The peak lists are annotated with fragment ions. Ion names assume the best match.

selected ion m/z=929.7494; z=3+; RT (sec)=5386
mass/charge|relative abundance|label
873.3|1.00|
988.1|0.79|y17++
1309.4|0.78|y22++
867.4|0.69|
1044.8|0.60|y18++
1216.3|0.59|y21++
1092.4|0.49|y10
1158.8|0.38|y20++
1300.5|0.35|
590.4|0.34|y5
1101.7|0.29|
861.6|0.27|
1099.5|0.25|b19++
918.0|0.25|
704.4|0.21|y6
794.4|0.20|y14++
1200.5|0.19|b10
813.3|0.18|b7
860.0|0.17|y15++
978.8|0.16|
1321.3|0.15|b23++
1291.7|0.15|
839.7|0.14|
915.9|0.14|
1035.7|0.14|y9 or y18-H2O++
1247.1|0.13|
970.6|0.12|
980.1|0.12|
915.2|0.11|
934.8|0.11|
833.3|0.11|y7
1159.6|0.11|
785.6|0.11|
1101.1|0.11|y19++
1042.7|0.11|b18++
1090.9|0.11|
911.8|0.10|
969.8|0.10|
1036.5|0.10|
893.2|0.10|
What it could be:
  AVWDDLLQQMWESAGTTENPQSMK with a sodium ion in place of a proton (+21.982 Da); the site is not settled | 90%
Measured neutral mass: 2786.226 Da

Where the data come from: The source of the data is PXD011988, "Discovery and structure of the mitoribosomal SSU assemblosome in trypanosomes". The sample under study is from Trypanosoma brucei brucei TREU927. The sample: strain: TREU927; material: affinity-purified mitoribosomal small subunit assembly intermediate. Protease for the digest: trypsin. For these measurements the instrument was LTQ Orbitrap Elite. Fragment masses are of low resolution, good to about 0.5 m/z.